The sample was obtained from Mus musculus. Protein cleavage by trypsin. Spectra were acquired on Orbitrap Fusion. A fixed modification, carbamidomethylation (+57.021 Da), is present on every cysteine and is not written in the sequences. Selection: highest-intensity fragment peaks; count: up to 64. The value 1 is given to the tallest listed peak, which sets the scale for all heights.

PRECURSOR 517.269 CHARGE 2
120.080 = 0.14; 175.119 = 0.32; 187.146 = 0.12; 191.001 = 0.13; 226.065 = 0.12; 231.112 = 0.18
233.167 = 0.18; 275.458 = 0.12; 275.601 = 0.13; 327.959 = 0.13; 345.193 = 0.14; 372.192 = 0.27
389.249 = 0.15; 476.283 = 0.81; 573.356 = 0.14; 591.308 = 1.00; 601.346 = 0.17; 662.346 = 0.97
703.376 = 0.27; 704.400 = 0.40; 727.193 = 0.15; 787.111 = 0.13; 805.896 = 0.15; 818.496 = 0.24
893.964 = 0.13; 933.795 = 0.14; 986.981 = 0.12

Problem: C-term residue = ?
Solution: Arginine, R.

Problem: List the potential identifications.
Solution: (-17.03)-QFIADSTLR (high, 99%)

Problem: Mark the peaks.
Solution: 120.080 F immonium; 175.119 y1; 231.112 a2; 372.192 b3; 389.249 y3; 476.283 y4; 591.308 y5; 662.346 y6

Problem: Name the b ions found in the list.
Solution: b3.